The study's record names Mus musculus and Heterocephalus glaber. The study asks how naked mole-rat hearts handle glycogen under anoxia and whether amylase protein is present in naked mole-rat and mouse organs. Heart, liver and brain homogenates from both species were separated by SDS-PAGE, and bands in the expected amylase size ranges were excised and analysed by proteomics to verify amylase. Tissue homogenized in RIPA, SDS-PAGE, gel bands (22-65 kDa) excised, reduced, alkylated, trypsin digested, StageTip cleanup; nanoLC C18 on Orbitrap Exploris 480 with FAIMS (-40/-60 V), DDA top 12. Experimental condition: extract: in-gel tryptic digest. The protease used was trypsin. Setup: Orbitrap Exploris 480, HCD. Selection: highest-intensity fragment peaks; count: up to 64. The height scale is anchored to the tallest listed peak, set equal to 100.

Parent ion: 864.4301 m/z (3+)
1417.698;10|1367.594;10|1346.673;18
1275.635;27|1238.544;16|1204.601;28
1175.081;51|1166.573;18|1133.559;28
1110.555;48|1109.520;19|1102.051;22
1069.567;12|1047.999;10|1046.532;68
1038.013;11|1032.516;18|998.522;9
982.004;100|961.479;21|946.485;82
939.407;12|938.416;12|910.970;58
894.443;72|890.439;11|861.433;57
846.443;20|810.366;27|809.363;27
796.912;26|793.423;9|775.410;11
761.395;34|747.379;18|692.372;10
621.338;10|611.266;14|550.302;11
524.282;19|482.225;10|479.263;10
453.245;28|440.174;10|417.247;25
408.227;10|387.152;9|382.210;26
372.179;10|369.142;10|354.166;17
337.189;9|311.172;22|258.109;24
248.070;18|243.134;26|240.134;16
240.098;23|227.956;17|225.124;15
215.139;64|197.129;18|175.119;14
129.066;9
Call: EIEQEAAVEVSQLRDPQHDLER
Confidence: 0.99
Mods: none; Chemical formula: C108H175N33O41; Error: +2.4 ppm; Protein match: Cytochrome b-c1 complex subunit Rieske, mitochondrial (UQCRFS1, G5BL47); Protein positions: 183-204; Observed mass: 2590.268 Da; Stretches of unproven order: E1-I2, S11-D15, P16-D19, L20-E21
Fragment matches:
175.12,y1
417.25,y3
894.44,y7
747.38,y12^2
796.91,y13^2
861.43,y14^2
910.97,y15^2
946.49,y16^2
982.00,y17^2
1046.53,y18^2
1110.56,y19^2
1175.08,y20^2
243.13,b2
372.18,b3
1038.01,y18-NH3^2
1102.05,y19-NH3^2
1166.57,y20-NH3^2
225.12,b2-H2O
354.17,b3-H2O
482.23,b4-H2O
611.27,b5-H2O
215.14,a2
240.10,internal EQ-H2O
258.11,internal EQ
369.14,internal EQE-H2O
387.15,internal EQE